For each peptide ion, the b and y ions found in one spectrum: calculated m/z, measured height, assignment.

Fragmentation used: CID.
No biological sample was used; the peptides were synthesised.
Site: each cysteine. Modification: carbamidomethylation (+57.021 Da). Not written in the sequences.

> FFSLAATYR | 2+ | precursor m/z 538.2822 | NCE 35
175.119	4 [y1]
291.156	1 [y5++]
295.144	30 [b2]
338.182	6 [y2]
347.698	1 [y6++]
382.176	20 [b3]
391.214	5 [y7++]
439.230	20 [y3]
464.748	3 [y8++]
495.260	10 [b4]
510.267	41 [y4]
566.297	12 [b5]
581.304	41 [y5]
637.334	9 [b6]
694.388	14 [y6]
738.382	5 [b7]
781.420	100 [y7]
901.445	2 [b8]
928.489	3 [y8]

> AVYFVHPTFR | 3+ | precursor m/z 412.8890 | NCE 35
171.113	100 [b2]
175.119	1 [y1]
212.121	1 [y3++]
260.648	5 [y4++]
322.187	1 [y2]
329.177	7 [y5++]
334.176	9 [b3]
359.190	2 [b6++]
378.711	21 [y6++]
407.716	1 [b7++]
423.235	1 [y3]
452.245	57 [y7++]
458.240	1 [b8++]
481.245	3 [b4]
520.288	8 [y4]
531.774	1 [b9++]
580.313	1 [b5]
583.311	14 [y9++]
657.347	2 [y5]
717.372	1 [b6]
756.415	1 [y6]

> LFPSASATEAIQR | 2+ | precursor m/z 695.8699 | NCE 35
261.160	1 [b2]
303.178	1 [y2]
358.213	1 [b3]
359.198	1 [y6++]
416.262	2 [y3]
438.233	1 [y8++]
445.245	1 [b4]
487.299	2 [y4]
516.282	2 [b5]
517.267	1 [y10++]
565.794	100 [y11++]
603.314	1 [b6]
616.341	2 [y5]
639.328	2 [y12++]
674.351	2 [b7]
717.389	4 [y6]
775.398	1 [b8]
788.426	2 [y7]
875.458	4 [y8]
904.441	1 [b9]
946.495	2 [y9]
975.478	1 [b10]
1033.527	1 [y10]
1088.562	1 [b11]
1130.580	6 [y11]
1216.621	1 [b12]
1277.648	1 [y12]

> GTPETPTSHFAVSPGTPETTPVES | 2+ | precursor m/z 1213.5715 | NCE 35
385.172	1 [b4]
431.214	17 [y4]
486.219	1 [b5]
532.261	7 [y5]
583.272	1 [b6]
633.309	3 [y6]
684.320	3 [b7]
705.338	1 [b14++]
762.352	1 [y7]
771.352	1 [b8]
828.399	2 [y16++]
859.404	59 [y8]
897.421	2 [b18++]
908.411	2 [b9]
922.439	1 [y18++]
947.945	1 [b19++]
960.452	5 [y9]
970.965	6 [y19++]
1021.489	6 [y20++]
1055.479	8 [b10]
1086.011	1 [y21++]
1096.529	26 [b22++]
1114.526	100 [y11]
1126.516	19 [b11]
1134.537	45 [y22++]
1201.558	25 [y12]
1225.585	25 [b12]
1300.627	12 [y13]
1312.617	84 [b13]
1371.664	4 [y14]
1409.670	5 [b14]
1466.691	8 [b15]
1518.732	2 [y15]
1567.739	62 [b16]
1655.791	3 [y16]
1664.792	1 [b17]
1742.823	1 [y17]
1793.834	8 [b18]
1894.882	9 [b19]
1940.924	7 [y19]
1995.929	26 [b20]

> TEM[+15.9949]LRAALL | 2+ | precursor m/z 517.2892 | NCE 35
231.098	7 [b2]
245.186	16 [y2]
272.184	1 [y5++]
316.223	1 [y3]
324.163	1 [b5++]
359.681	2 [b6++]
378.133	4 [b3]
387.260	5 [y4]
395.200	12 [b7++]
402.244	2 [y7++]
451.742	100 [b8++]
466.765	1 [y8++]
491.217	3 [b4]
543.361	6 [y5]
647.318	11 [b5]
656.445	6 [y6]
718.355	4 [b6]
789.392	39 [b7]
803.481	19 [y7]
902.476	22 [b8]
932.523	1 [y8]